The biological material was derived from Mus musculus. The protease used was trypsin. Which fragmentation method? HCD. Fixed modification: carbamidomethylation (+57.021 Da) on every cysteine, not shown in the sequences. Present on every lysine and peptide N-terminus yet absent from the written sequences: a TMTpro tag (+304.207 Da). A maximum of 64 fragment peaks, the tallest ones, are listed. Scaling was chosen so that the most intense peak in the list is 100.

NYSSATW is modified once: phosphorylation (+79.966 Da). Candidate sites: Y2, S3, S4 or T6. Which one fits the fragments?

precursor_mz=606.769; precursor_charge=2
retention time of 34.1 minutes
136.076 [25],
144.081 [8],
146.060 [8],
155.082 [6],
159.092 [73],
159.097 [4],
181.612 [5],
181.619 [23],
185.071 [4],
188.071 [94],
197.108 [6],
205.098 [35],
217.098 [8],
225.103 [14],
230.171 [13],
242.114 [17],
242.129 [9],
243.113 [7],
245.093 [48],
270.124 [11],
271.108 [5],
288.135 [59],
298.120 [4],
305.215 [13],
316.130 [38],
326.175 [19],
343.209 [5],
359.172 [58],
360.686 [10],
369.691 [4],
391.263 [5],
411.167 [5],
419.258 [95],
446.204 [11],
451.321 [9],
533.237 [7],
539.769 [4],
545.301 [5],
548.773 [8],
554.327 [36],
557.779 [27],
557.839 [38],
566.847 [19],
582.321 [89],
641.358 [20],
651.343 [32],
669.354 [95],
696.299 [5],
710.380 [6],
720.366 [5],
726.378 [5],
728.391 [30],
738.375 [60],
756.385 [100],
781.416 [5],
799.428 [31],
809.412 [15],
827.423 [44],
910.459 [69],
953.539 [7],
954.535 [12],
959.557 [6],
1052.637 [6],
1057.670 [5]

T6 fits b4+ at 756.385 and b5+ at 827.423; the alternative, S4, fails to. The modification must be on T6, not on S3, to fit b3+ at 669.354, b4+ at 756.385 and b5+ at 827.423. b2+ at 582.321, b3+ at 669.354 and b4+ at 756.385: consistent with T6, not with Y2. The position is T6, as in NYSSAT[Phospho]W.

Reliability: 99%
Ion assignments:
immonium Y	136.076
immonium W	159.092
y1+	205.098
y2-H3PO4+	288.135
whole tag	305.215
y3-H3PO4+	359.172
a1+	391.263
b1+	419.258
y4-H3PO4+	446.204
y5-H3PO4+	533.237
a2+	554.327
precursor-H3PO4++	557.779
b2+	582.321
a3+	641.358
b3-H2O+	651.343
b3+	669.354
y6-H3PO4+	696.299
a4+	728.391
b4-H2O+	738.375
b4+	756.385
a5+	799.428
b5-H2O+	809.412
b5+	827.423
b6-H3PO4+	910.459